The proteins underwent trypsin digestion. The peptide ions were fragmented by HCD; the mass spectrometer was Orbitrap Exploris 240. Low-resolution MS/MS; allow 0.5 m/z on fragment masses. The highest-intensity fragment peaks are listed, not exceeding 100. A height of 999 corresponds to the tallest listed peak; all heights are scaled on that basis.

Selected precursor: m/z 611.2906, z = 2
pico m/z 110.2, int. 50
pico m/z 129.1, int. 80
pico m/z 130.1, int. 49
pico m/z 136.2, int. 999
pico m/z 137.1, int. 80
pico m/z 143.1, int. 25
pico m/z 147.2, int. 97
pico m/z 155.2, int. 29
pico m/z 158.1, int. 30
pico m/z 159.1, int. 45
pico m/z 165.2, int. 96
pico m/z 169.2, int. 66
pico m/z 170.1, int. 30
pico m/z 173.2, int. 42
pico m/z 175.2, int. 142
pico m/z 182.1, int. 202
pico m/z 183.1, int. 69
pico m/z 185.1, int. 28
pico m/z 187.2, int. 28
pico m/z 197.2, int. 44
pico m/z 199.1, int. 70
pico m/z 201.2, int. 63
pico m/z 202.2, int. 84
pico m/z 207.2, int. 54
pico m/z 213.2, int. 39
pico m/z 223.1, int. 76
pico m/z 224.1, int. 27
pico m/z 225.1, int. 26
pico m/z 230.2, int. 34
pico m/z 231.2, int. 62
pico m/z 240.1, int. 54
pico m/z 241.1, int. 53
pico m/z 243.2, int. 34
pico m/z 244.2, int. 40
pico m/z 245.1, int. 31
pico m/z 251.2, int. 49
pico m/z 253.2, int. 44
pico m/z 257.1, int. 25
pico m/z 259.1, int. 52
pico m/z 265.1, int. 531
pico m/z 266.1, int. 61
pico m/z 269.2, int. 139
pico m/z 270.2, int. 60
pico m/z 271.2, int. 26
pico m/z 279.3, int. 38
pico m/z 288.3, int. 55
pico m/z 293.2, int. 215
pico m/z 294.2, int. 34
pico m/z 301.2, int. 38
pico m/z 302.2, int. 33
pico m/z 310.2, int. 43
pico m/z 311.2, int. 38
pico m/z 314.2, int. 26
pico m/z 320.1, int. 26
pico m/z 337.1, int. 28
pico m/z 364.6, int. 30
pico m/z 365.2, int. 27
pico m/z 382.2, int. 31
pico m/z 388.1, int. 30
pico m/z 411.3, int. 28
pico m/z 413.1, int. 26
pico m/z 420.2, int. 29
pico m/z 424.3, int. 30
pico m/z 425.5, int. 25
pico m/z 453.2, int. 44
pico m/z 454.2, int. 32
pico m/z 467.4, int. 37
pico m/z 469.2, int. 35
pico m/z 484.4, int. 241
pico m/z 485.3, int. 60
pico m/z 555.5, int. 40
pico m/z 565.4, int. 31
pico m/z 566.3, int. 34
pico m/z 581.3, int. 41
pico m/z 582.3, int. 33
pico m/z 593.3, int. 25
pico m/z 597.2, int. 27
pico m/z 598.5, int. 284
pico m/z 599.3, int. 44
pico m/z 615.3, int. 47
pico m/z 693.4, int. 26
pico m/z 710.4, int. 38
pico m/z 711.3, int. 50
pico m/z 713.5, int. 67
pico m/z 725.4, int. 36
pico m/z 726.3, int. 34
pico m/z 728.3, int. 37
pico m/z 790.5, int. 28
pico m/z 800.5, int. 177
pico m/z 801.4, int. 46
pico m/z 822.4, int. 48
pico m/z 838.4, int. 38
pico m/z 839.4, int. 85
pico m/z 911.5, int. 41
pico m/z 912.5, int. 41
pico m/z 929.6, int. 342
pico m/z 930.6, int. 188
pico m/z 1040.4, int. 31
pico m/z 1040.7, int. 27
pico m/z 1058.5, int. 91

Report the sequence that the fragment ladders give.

From precursor m/z 611.2906 and charge 2+, the neutral mass comes to 1220.567 Da.

y series from the C-terminal end, starting value H2O + H+ (19.018):
y1 175.2: +156.2 = R
y2 288.3: +113.1 = L/I
y4 484.4: +196.1 = perhaps P + V (order unknown)
y5 598.5: +114.1 = N
y6 713.5: +115.0 = D
y7 800.5: +87.0 = S
y8 929.6: +129.1 = E
y9 1058.5: +128.9 = E
Step from the last y ion to MH+: 163.1 = Y

That gives YEESDN<196.1>LR; these steps do not settle the rest. Each L may be isoleucine.

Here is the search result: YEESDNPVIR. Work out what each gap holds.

196.1 = PV (calculated 196.121)
Whole peptide: calculated 1220.567 Da, measured 1220.567.

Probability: 99%
Annotated peaks: 175.2 = y1, 288.3 = y2, 484.4 = y4, 598.5 = y5, 713.5 = y6, 800.5 = y7, 929.6 = y8, 1058.5 = y9, 293.2 = b2, 467.4 = y4-NH3, 911.5 = y8-H2O, 912.5 = y8-NH3, 265.1 = a2, 485.3 = y4 isotope, 599.3 = y5 isotope, 801.4 = y7 isotope, 930.6 = y8 isotope